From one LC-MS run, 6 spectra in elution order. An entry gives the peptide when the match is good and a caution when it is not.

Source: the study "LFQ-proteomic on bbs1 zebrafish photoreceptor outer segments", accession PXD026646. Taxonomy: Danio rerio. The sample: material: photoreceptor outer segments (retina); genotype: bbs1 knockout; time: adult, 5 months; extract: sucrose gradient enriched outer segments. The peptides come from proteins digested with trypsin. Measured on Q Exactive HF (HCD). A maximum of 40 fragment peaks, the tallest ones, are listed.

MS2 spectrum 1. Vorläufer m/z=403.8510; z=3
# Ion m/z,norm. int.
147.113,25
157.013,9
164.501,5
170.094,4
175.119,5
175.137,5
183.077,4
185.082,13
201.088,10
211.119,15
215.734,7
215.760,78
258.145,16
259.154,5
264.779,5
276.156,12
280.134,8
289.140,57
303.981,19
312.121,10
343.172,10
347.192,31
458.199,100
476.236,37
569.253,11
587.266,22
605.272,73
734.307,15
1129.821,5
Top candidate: ARDDFEEAEK
Probability: 0.99
PTMs: none
Formula: C50H76N14O21
Monoisotopic mass: 1208.5309 Da
Residues the ladder does not order: A1-D3
Fragment ions:
| m/z | ion |
|---|---|
| 147.11 | y1 |
| 276.16 | y2 |
| 347.19 | y3 |
| 476.24 | y4 |
| 343.17 | b3 |
| 458.20 | b4 |
| 605.27 | b5 |
| 734.31 | b6 |
| 258.15 | y2-H2O |
| 211.12 | b2-NH3 |
| 183.08 | internal-EA-H2O |
| 201.09 | internal-EA |

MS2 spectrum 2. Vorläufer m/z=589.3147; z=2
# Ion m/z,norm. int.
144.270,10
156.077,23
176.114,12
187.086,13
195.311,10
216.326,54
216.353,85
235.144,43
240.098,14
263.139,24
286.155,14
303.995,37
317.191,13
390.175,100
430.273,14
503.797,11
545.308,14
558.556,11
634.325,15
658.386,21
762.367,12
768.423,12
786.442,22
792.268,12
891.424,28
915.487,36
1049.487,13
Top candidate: VYEQLDLAAR
Probability: 0.99
PTMs: none
Formula: C52H84N14O17
Monoisotopic mass: 1176.6139 Da
Residues the ladder does not order: V1-Y2, A8-R10
Fragment ions:
| m/z | ion |
|---|---|
| 317.19 | y3 |
| 430.27 | y4 |
| 545.31 | y5 |
| 658.39 | y6 |
| 786.44 | y7 |
| 915.49 | y8 |
| 263.14 | b2 |
| 768.42 | y7-H2O |
| 235.14 | a2 |

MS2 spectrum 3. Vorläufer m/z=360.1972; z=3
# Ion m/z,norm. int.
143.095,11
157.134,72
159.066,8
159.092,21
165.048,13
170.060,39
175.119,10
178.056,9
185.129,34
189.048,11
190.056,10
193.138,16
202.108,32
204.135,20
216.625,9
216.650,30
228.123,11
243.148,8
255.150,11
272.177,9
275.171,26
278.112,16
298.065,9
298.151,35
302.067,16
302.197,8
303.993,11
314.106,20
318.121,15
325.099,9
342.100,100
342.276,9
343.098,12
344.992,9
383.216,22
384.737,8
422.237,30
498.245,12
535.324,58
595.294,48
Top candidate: WLAIPDHAR
Probability: 0.99
PTMs: none
Formula: C50H75N15O12
Monoisotopic mass: 1077.5720 Da
Residues the ladder does not order: W1-I4, H7-A8
Fragment ions:
| m/z | ion |
|---|---|
| 175.12 | y1 |
| 383.22 | y3 |
| 498.25 | y4 |
| 595.29 | y5 |
| 298.15 | y5^2 |
| 272.18 | a2 |
| 159.09 | immonium W |

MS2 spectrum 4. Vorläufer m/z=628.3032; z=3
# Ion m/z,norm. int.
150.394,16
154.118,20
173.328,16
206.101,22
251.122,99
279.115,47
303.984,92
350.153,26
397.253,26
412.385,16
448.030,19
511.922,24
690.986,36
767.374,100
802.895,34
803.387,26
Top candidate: MFAPNTDQMHVVDHLK
Probability: 0.60
Fragment ions:
| m/z | ion |
|---|---|
| 397.25 | y3 |
| 767.37 | y13^2 |
| 511.92 | y13^3 |
| 802.90 | y14^2 |
| 279.12 | b2 |
| 350.15 | b3 |
| 251.12 | a2 |

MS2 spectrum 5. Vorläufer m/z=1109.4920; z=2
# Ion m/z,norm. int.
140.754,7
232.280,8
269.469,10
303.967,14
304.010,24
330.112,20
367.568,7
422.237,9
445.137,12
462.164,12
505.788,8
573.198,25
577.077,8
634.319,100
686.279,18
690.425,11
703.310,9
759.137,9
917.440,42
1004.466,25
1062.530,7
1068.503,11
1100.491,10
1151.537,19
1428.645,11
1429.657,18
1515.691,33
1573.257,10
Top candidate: QAM[Oxidation]DQISGGYFSPADPDQFK
Probability: 0.90
PTMs: oxidation on M3
Formula: C97H140N24O34S
Monoisotopic mass: 2216.9684 Da
Residues the ladder does not order: Q1-D4, Q5-I6, G8-Y10, P13-D15, P16-D17, Q18-K20
Fragment ions:
| m/z | ion |
|---|---|
| 422.24 | y3 |
| 634.32 | y5 |
| 917.44 | y8 |
| 1004.47 | y9 |
| 1151.54 | y10 |
| 1428.65 | y13 |
| 1515.69 | y14 |
| 462.16 | b4 |
| 703.31 | b6 |
| 330.11 | b3-NH3 |
| 445.14 | b4-NH3 |
| 573.20 | b5-NH3 |
| 686.28 | b6-NH3 |
| 1100.49 | prec-H2O^2 |
| 1429.66 | y13 13C |

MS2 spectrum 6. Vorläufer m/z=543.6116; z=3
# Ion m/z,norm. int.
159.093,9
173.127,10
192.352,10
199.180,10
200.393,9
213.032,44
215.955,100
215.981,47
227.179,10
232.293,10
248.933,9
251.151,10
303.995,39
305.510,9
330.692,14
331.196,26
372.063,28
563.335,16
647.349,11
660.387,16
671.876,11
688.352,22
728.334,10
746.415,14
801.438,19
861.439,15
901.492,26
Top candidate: FNDTHIPGSPFQIR
Probability: 0.60
Fragment ions:
| m/z | ion |
|---|---|
| 563.34 | y4 |
| 660.39 | y5 |
| 330.69 | y5^2 |
| 901.49 | y8 |
| 728.33 | b6 |